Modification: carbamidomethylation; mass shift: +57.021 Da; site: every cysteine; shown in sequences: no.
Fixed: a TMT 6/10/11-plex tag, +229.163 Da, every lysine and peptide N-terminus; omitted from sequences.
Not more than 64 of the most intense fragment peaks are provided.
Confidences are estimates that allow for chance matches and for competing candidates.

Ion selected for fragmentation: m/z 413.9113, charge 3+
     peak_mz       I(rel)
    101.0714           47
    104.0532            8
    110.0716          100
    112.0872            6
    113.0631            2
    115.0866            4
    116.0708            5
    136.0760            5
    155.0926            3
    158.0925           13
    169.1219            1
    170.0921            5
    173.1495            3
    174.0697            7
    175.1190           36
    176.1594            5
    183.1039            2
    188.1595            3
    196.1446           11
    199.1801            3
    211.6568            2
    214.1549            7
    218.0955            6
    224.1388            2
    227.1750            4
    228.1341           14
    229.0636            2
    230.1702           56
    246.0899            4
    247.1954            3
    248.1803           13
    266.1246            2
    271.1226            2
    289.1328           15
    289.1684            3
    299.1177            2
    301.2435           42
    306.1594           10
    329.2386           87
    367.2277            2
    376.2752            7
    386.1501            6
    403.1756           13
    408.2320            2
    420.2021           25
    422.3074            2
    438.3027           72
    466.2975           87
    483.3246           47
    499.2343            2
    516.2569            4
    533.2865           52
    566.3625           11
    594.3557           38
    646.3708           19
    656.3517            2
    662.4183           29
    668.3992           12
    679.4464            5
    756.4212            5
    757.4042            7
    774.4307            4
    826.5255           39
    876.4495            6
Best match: VHQILNMR
Estimated confidence: confident
Mods: only the fixed ones
Chemical formula: C51[13C]4H95N16[15N]O13S
Precursor mass error: +0.0 ppm
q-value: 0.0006
Protein's organism: Homo sapiens
Neutral mass: 1238.712 Da
Order not shown by the fragments: none
Fragment ions:
| m/z | ion |
|---|---|
| 110.07 | imm H |
| 466.30 | b2 |
| 329.24 | b1 |
| 438.30 | a2 |
| 230.17 | whole tag |
| 533.29 | y4 |
| 101.07 | imm Q |
| 301.24 | a1 |
| 594.36 | b3 |
| 175.12 | y1 |
| 420.20 | y3 |
| 646.37 | y5 |
| 289.13 | y2-NH3 |
| 228.13 | internal LN |
| 158.09 | y1-NH3 |
| 403.18 | y3-NH3 |
| 566.36 | a3 |
| 306.16 | y2 |
| 104.05 | imm M |
| 757.40 | y6-NH3 |
| 218.10 | internal NM-CO |
| 112.09 | imm R-NH3 |
| 774.43 | y6 |
| 516.26 | y4-NH3 |
| 246.09 | internal NM |
| 227.18 | internal IL |
| 199.18 | internal IL-CO |
| 289.17 | b3-NH3^2 |
| 408.23 | precursor-NH3^3 |
| 266.12 | internal HQ |

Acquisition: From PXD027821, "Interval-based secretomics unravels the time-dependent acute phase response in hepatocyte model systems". The biological source of the sample is Homo sapiens. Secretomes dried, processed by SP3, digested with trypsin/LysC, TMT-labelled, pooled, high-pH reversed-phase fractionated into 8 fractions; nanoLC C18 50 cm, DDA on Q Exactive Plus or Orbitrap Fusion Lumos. Sample conditions: material: secretome (cell culture supernatant). Cleavage enzyme: trypsin.